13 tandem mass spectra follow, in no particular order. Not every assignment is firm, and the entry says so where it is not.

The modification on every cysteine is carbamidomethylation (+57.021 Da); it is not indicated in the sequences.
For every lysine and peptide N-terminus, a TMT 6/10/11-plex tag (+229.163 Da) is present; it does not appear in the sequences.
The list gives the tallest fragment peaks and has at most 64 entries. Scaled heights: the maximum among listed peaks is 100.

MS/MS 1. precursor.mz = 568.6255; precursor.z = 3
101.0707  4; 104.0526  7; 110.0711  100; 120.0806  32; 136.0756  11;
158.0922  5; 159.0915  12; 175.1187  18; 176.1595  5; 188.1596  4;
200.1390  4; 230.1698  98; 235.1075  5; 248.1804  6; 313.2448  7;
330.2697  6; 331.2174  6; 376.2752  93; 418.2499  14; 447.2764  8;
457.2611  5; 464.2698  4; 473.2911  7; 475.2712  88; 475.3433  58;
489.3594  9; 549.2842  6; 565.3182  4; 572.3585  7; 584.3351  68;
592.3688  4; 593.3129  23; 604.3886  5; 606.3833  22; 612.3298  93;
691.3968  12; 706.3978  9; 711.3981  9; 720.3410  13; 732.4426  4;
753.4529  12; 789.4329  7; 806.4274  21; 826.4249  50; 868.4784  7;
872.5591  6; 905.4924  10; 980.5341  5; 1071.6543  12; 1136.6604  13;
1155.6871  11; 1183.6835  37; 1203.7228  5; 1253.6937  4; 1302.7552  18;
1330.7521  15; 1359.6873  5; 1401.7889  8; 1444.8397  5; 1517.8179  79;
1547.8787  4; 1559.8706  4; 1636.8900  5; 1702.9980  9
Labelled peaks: {"175.1187": "y1", "464.2698": "b2", "593.3129": "b3", "706.3978": "b4", "158.0922": "y1-NH3", "720.3410": "y7-CH4SO", "789.4329": "b5-H2O", "565.3182": "a3", "104.0526": "immonium M", "120.0806": "immonium F", "136.0756": "immonium Y", "230.1698": "intact tag"}
Rank 1: FSELTLGNAM[Oxidation]GYR
Certainty: fairly confident, 90%
Error: -0.3 ppm | Cleavages seen: 4 of 12

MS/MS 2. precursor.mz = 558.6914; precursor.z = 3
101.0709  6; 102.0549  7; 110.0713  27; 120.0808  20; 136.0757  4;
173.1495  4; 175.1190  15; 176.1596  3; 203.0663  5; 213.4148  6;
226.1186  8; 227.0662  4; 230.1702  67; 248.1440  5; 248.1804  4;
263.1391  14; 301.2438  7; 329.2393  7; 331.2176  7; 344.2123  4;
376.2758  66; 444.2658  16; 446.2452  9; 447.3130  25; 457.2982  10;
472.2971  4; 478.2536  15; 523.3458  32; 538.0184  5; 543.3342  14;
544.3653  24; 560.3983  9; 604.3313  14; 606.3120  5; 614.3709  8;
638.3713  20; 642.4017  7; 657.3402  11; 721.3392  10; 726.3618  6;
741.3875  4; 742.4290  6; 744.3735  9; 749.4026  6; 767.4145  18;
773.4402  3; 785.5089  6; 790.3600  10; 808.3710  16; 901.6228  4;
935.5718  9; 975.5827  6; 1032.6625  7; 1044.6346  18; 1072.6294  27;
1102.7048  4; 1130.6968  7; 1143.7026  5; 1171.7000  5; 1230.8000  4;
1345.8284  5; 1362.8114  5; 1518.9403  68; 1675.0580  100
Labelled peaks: {"376.2758": "y1", "447.3130": "y2", "544.3653": "y3", "901.6228": "y4", "1032.6625": "y5", "1230.8000": "y7", "1345.8284": "y8", "329.2393": "b1", "444.2658": "b2", "543.3342": "b3", "642.4017": "b4", "773.4402": "b5", "1130.6968": "b6", "301.2438": "a1", "1102.7048": "a6", "230.1702": "intact tag"}
Rank 1: VDVVMKPAK
Certainty: confident, 99%
Error: +0.3 ppm | Cleavages seen: 8 of 8

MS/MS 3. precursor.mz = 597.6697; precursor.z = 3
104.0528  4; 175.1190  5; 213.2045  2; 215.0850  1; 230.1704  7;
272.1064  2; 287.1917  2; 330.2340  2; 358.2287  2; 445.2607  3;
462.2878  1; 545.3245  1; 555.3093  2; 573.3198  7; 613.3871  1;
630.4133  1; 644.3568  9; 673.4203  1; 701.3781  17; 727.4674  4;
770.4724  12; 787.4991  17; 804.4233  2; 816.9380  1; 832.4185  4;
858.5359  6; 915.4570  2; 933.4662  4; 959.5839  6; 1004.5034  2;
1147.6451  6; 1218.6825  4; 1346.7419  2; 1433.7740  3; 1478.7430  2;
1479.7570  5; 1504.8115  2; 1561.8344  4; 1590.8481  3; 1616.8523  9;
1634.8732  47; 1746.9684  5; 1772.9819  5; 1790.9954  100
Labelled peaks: {"175.1190": "y1", "787.4991": "y5", "858.5359": "y6", "959.5839": "y7", "1147.6451": "y9", "1218.6825": "y10", "1346.7419": "y11", "1433.7740": "y12", "1504.8115": "y13", "287.1917": "b1", "358.2287": "b2", "445.2607": "b3", "573.3198": "b4", "644.3568": "b5", "701.3781": "b6", "832.4185": "b7", "933.4662": "b8", "1004.5034": "b9", "673.4203": "y4-NH3", "770.4724": "y5-NH3", "555.3093": "b4-H2O", "915.4570": "b8-H2O", "330.2340": "a2", "545.3245": "a4", "804.4233": "a7", "1790.9954": "precursor", "613.3871": "int. PGTK", "104.0528": "immonium M", "230.1704": "intact tag"}
Rank 1: GASQAGMTAPGTKR
Certainty: confident, 99%
Error: -0.1 ppm | Cleavages seen: 10 of 13

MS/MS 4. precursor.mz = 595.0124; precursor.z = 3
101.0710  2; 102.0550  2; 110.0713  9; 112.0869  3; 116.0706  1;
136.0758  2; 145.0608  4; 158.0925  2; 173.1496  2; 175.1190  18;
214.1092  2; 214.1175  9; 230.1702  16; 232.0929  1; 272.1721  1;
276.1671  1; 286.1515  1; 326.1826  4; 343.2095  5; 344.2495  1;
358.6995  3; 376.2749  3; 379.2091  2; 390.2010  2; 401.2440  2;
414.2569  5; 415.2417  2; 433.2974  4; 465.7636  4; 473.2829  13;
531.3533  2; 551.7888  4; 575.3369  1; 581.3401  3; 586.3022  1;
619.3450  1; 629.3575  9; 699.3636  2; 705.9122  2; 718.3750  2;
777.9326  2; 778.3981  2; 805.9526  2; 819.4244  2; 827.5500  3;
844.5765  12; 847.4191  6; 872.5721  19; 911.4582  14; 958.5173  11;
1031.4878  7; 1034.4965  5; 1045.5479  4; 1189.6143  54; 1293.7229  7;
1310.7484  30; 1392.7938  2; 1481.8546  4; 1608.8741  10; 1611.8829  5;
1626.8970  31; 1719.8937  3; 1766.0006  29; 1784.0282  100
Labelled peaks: {"175.1190": "y1", "473.2829": "y4", "911.4582": "y8", "872.5721": "b3", "1310.7484": "b7", "158.0925": "y1-NH3", "286.1515": "y2-NH3", "1293.7229": "b7-NH3", "1392.7938": "b8-NH3", "844.5765": "a3", "101.0710": "immonium Q", "102.0550": "immonium E", "112.0869": "immonium R-NH3", "230.1702": "intact tag"}
Rank 1: RKEPPEDVAQR
Certainty: fairly confident, 90%
Error: -0.0 ppm | Cleavages seen: 3 of 10

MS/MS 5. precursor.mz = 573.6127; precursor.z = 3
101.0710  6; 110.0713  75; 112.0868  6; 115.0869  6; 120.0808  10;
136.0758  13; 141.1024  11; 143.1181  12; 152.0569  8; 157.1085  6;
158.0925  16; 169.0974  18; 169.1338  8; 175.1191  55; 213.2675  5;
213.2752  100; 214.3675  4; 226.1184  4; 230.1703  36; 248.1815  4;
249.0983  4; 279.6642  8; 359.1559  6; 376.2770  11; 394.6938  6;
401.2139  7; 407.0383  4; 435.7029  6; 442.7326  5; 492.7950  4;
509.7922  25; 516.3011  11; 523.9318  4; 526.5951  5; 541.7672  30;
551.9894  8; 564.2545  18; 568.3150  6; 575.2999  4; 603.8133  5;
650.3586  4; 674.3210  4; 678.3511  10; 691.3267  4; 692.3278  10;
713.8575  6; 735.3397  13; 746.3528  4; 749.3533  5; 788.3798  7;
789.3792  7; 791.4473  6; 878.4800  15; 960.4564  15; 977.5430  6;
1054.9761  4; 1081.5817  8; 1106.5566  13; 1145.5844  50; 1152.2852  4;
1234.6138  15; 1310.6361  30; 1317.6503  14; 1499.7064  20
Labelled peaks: {"175.1191": "y1", "279.6642": "b3++", "1106.5566": "b8", "1234.6138": "b9", "691.3267": "b10++", "157.1085": "y1-H2O", "158.0925": "y1-NH3", "735.3397": "y6-CH4SO", "960.4564": "y8-CH4SO", "1310.6361": "y11-CH4SO", "678.3511": "b4-NH3", "1317.6503": "b10-CH4SO", "101.0710": "immonium Q", "110.0713": "immonium H", "112.0868": "immonium R-NH3", "136.0758": "immonium Y", "230.1703": "intact tag"}
Rank 1: DGRHPQGEQM[Oxidation]YR
Certainty: fairly confident, 90%
Error: +0.3 ppm | Cleavages seen: 5 of 11

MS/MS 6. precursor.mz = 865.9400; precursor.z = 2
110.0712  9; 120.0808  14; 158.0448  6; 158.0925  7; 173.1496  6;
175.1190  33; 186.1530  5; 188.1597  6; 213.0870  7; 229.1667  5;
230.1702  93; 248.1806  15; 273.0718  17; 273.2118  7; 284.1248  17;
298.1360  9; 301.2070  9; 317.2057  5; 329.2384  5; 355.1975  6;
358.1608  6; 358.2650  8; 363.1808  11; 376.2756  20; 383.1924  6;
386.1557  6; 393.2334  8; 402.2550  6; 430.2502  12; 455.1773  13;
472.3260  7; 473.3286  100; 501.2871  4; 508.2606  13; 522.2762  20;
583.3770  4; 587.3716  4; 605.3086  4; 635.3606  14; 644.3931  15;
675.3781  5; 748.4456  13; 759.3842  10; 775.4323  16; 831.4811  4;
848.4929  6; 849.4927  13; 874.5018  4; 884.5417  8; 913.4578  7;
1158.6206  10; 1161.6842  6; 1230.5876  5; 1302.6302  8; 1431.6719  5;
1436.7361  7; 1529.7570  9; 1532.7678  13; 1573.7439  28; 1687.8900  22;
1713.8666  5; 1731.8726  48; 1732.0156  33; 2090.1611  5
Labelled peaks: {"175.1190": "y1", "1230.5876": "y12", "301.2070": "b1", "430.2502": "b2", "501.2871": "b3", "759.3842": "b7", "913.4578": "b9", "158.0925": "y1-NH3", "273.2118": "a1", "402.2550": "a2", "120.0808": "immonium F", "230.1702": "intact tag"}
Rank 1: AEAGSGGPGFTFTFR
Certainty: fairly confident, 90%
Error: +1.6 ppm | Cleavages seen: 6 of 14

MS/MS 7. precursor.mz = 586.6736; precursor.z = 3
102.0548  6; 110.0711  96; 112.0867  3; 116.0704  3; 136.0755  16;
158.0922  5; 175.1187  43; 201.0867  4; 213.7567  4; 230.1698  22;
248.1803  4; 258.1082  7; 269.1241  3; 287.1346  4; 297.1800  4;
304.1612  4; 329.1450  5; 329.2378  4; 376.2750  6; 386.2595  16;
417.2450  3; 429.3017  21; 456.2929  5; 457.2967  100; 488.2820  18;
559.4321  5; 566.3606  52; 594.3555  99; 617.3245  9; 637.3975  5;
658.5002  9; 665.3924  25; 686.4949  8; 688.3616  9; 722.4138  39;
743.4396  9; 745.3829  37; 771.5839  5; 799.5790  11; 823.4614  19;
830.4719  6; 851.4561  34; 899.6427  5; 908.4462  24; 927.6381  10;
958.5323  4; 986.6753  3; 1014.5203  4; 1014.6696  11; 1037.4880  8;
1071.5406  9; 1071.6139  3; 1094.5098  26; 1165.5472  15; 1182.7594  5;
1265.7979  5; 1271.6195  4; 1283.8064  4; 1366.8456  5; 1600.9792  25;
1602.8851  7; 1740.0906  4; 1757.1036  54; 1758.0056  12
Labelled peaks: {"175.1187": "y1", "304.1612": "y2", "329.2378": "b1", "158.0922": "y1-NH3", "287.1346": "y2-NH3", "1758.0056": "precursor", "102.0548": "immonium E", "110.0711": "immonium H", "112.0867": "immonium R-NH3", "230.1698": "intact tag"}
Rank 1: VENFIHKQER
Certainty: fairly confident, 90%
Error: -0.0 ppm | Cleavages seen: 3 of 9

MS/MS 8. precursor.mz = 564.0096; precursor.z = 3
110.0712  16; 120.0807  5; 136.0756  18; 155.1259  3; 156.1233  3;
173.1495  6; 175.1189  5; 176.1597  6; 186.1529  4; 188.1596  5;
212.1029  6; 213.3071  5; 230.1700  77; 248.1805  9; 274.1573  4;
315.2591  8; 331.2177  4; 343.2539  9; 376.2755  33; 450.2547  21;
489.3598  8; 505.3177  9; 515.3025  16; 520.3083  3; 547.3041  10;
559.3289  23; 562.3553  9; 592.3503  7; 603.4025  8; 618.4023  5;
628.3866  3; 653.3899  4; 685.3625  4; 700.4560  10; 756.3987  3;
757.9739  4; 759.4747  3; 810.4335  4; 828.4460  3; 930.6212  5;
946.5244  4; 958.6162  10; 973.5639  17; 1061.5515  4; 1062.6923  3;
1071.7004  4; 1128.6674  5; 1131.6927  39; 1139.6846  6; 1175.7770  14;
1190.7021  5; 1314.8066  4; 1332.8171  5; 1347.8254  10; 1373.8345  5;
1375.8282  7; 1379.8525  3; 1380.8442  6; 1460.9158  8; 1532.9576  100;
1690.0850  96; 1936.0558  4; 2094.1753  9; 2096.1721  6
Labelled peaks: {"376.2755": "y1", "562.3553": "y2", "1131.6927": "y5", "331.2177": "b1", "559.3289": "b3", "1128.6674": "b6", "230.1700": "intact tag"}
Rank 1: TLDPKDWK
Certainty: fairly confident, 90%
Error: -0.0 ppm | Cleavages seen: 4 of 7

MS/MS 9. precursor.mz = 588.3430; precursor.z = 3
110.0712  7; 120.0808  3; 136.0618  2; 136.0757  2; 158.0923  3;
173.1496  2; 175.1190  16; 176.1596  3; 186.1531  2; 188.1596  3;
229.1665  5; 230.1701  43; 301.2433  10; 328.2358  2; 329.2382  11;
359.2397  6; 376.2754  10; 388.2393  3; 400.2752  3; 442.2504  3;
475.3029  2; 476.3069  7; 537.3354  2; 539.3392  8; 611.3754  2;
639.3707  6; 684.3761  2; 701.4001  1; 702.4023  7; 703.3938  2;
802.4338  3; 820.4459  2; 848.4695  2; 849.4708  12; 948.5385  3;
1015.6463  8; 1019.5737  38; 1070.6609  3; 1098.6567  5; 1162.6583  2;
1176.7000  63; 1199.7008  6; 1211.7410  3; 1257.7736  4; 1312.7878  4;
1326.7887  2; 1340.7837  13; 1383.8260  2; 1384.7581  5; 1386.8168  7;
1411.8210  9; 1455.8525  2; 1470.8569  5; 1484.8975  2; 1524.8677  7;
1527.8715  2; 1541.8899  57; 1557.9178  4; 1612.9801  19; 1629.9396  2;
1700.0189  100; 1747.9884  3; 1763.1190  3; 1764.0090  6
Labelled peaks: {"175.1190": "y1", "359.2397": "y3", "1015.6463": "y7", "1257.7736": "y9", "1386.8168": "y10", "1162.6583": "b6", "158.0923": "y1-NH3", "442.2504": "b2-CH4SO", "684.3761": "b4-CH4SO", "1098.6567": "b6-CH4SO", "1211.7410": "b7-CH4SO", "1340.7837": "b8-CH4SO", "1411.8210": "b9-CH4SO", "230.1701": "intact tag"}
Rank 1: M[Oxidation]ELEGKLEALR
Certainty: fairly confident, 90%
Error: +0.4 ppm | Cleavages seen: 6 of 10

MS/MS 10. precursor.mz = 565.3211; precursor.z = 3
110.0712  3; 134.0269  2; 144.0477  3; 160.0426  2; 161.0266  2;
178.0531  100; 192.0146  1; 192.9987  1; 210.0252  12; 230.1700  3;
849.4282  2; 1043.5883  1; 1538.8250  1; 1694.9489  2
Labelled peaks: {"230.1700": "intact tag"}
Rank 1: AVYLPNCDRK
Certainty: tentative, 60%
Next best: another sequence or form, tentative, 40%

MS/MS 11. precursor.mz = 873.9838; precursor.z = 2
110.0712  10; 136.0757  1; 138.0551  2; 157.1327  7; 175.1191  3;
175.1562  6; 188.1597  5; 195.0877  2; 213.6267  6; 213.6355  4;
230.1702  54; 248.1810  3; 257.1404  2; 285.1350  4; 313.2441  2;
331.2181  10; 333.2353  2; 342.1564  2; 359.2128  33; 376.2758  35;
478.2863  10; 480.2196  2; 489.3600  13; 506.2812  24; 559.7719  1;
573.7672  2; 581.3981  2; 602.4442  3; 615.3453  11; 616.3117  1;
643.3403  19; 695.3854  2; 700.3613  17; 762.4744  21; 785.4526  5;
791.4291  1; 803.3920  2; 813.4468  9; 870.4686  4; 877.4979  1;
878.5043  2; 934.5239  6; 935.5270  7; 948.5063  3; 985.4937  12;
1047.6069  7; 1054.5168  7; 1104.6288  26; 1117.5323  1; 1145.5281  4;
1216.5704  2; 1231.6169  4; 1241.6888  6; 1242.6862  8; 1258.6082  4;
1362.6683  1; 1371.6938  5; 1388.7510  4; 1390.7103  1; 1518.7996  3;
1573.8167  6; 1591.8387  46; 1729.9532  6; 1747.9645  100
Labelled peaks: {"376.2758": "y1", "489.3600": "y2", "602.4442": "y3", "762.4744": "y4", "877.4979": "y5", "934.5239": "y6", "1047.6069": "y7", "1104.6288": "y8", "1241.6888": "y9", "1388.7510": "y10", "359.2128": "b1", "506.2812": "b2", "643.3403": "b3", "700.3613": "b4", "813.4468": "b5", "870.4686": "b6", "985.4937": "b7", "1145.5281": "b8", "1258.6082": "b9", "1371.6938": "b10", "331.2181": "a1", "478.2863": "a2", "615.3453": "a3", "785.4526": "a5", "1117.5323": "a8", "195.0877": "int. HG", "257.1404": "int. FH-CO", "285.1350": "int. FH", "342.1564": "int. FHG", "110.0712": "immonium H", "230.1702": "intact tag", "1242.6862": "y9 isotope"}
Rank 1: EFHGLGDCIIK
Certainty: confident, 99%
Error: -0.6 ppm | Cleavages seen: 10 of 10

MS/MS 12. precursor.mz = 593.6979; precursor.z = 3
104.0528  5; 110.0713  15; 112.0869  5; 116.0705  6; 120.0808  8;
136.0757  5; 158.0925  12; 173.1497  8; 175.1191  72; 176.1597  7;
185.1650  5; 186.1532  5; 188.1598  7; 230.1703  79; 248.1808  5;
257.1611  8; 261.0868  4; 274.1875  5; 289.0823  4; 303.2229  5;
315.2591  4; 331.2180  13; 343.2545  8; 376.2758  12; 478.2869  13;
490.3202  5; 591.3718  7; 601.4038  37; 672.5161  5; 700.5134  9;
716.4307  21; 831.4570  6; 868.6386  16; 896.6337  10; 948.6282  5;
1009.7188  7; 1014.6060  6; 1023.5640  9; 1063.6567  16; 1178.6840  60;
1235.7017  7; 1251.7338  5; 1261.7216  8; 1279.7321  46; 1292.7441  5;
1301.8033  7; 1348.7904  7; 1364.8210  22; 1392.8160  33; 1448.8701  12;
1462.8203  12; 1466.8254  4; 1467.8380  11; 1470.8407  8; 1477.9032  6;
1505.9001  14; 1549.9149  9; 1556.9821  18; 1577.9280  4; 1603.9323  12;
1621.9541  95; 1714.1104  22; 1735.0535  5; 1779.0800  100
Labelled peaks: {"175.1191": "y1", "274.1875": "y2", "601.4038": "y5", "716.4307": "y6", "831.4570": "y7", "1301.8033": "y9", "1448.8701": "y10", "331.2180": "b1", "478.2869": "b2", "591.3718": "b3", "948.6282": "b4", "1063.6567": "b5", "1178.6840": "b6", "1279.7321": "b7", "1392.8160": "b8", "1505.9001": "b9", "158.0925": "y1-NH3", "257.1611": "y2-NH3", "1261.7216": "b7-H2O", "303.2229": "a1", "1251.7338": "a7", "1364.8210": "a8", "1477.9032": "a9", "1779.0800": "precursor", "112.0869": "immonium R-NH3", "120.0808": "immonium F", "230.1703": "intact tag"}
Rank 1: TFIKDDTLLVR
Certainty: confident, 99%
Error: +0.6 ppm | Cleavages seen: 10 of 10

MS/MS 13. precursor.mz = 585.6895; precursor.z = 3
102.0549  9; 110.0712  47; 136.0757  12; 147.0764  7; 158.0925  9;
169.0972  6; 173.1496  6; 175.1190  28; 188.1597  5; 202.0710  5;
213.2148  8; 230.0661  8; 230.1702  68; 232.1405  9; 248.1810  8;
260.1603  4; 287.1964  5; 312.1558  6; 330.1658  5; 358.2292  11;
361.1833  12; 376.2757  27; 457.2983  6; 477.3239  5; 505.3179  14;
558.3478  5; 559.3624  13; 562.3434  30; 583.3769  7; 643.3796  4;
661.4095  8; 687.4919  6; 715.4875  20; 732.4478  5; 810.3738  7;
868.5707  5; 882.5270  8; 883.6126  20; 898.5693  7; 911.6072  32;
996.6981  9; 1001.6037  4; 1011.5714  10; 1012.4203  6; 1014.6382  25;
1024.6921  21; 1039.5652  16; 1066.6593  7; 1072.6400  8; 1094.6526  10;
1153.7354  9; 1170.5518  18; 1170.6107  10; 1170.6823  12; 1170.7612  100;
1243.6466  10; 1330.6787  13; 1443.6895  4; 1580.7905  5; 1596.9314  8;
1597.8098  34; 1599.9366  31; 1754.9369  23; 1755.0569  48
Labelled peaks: {"376.2757": "y1", "505.3179": "y2", "562.3434": "y3", "661.4095": "y4", "732.4478": "y5", "1094.6526": "b9", "583.3769": "b3-NH3", "1066.6593": "a9", "1755.0569": "precursor", "102.0549": "immonium E", "230.1702": "intact tag"}
Rank 1: LTRPAASPAVGEK
Certainty: fairly confident, 90%
Error: +0.6 ppm | Cleavages seen: 5 of 12

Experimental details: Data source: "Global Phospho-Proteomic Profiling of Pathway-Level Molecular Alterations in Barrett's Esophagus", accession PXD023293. The specimen is from Homo sapiens. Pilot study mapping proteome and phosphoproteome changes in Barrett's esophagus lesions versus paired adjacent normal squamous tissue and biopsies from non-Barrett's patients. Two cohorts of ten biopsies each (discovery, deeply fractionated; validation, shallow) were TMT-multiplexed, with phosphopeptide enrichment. Enzyme used for proteolysis: trypsin. Instrument | Q Exactive HF-X. Note that fragments of known charge are reported as if singly charged.